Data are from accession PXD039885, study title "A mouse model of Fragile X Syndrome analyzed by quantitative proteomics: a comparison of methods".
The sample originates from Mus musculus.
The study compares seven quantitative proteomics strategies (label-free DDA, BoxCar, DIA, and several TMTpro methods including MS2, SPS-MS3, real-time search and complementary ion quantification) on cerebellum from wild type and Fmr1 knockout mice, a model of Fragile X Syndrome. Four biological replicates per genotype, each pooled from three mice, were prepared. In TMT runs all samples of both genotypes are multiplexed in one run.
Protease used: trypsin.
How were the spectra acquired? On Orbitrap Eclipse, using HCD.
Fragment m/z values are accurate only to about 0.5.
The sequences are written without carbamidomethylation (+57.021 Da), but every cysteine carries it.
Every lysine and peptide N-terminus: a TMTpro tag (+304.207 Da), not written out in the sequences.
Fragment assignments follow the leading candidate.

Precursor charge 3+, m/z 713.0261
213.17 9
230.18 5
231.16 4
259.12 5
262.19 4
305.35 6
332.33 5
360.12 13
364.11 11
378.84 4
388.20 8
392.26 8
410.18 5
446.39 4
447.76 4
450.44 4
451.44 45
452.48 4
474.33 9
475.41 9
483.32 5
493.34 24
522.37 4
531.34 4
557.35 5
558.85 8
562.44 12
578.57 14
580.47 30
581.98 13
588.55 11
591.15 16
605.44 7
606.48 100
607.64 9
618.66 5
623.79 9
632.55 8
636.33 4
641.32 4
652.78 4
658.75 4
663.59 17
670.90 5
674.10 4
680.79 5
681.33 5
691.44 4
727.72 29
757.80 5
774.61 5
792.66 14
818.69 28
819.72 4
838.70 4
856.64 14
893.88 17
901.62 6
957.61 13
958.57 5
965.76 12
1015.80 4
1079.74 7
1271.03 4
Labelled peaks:
451.44 y1 +K
580.47 y2 +E
727.72 y3 +M[Oxidation]
856.64 y4 +E
957.61 y5 +T
392.26 b1 +S
493.34 b2 +T
606.48 b3 +L
818.69 b5 +PD
965.76 b6 +M[Oxidation]
483.32 b6(2+)
1079.74 b7 +N
591.15 b8(2+) +T
562.44 y2-H2O
475.41 b2-H2O
588.55 b3-H2O
474.33 b6-H2O(2+)
531.34 b7-H2O(2+)
581.98 b8-H2O(2+)
632.55 b9-H2O(2+)
578.57 a3 or y7-NH3(2+)
452.48 y1+i
607.64 b3+i
819.72 b5+i
958.57 y5+i
Leading candidate: STLPDM[Oxidation]NTTEM[Oxidation]EK
Match confidence: very high, 99%
Chemical formula: C76[13C]14H151N17[15N]4O33S2 | Species: Mus musculus | Measured neutral mass: 2136.056 Da